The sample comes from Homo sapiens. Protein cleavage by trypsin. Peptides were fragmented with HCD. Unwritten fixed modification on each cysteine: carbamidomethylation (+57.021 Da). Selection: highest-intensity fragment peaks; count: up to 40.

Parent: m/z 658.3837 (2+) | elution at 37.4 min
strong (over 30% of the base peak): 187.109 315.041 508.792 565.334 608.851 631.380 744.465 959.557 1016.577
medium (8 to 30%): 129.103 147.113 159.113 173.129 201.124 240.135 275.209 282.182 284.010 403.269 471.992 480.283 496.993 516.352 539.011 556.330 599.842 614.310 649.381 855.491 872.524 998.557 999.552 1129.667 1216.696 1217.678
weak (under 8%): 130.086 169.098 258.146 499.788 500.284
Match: VSLGSQIDLQKK (0.99)
Modifications: none
Precursor mass error: +1.6 ppm
Intensity explained: 88%
Protein match: Protein cordon-bleu (COBL, O75128)
Location: 320-331
Organism: Homo sapiens
Ion assignments: 129.103: y1-H2O; 130.086: y1-NH3; 147.113: y1; 159.113: a2; 169.098: b2-H2O; 173.129: int(SL-CO); 187.109: b2; 201.124: int(SL); 240.135: int(SLG-H2O); 258.146: int(SLG); 275.209: y2; 282.182: b3-H2O; 403.269: y3; 480.283: y8++; 499.788: y9-H2O++; 500.284: y9-NH3++; 508.792: y9++; 516.352: y4; 556.330: y10-H2O++; 565.334: y10++; 599.842: y11-H2O++; 608.851: y11++; 631.380: y5; 649.381: prec-H2O++; 744.465: y6; 855.491: y7-NH3; 872.524: y7; 959.557: y8; 999.552: y9-NH3; 1016.577: y9; 1129.667: y10; 1216.696: y11